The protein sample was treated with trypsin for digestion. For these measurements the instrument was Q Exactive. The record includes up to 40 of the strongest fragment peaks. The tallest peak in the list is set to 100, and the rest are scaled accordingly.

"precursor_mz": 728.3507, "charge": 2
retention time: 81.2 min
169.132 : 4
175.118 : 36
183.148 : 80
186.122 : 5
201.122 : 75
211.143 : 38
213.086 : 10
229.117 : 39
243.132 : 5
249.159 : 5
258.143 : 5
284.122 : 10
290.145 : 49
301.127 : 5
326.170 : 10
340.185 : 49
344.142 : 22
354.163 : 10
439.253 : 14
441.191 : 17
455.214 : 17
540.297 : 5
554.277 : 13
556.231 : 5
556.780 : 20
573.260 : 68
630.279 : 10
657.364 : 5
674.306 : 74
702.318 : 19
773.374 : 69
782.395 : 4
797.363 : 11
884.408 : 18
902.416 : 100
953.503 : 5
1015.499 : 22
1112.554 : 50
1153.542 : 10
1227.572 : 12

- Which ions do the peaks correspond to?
  * 902.416 = y8
* 183.148 = internal-PI-CO
* 201.122 = a2
* 674.306 = y6
* 773.374 = y7
* 573.260 = y5
* 1112.554 = y10
* 290.145 = y2
* 340.185 = internal-PIE
* 229.117 = b2
* 211.143 = internal-PI
* 175.118 = y1
* 344.142 = b3
* 1015.499 = y9
* 556.780 = y10^2
* 884.408 = y8-H2O
* 441.191 = b4
* 455.214 = internal-DPIE
* 439.253 = internal-LDPI
* 554.277 = b5
* 1227.572 = y11
* 213.086 = internal-DP
* 284.122 = internal-PAD
* 326.170 = internal-LDP
* 556.231 = y5-NH3
* 243.132 = internal-IE
* 540.297 = internal-PIEVT
* 782.395 = b7

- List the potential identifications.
  1) DLDPIEVTPADDR | 99%

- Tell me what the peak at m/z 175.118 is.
  The identity of the m/z 175.118 peak is y1: the last residue (R), charge 1+.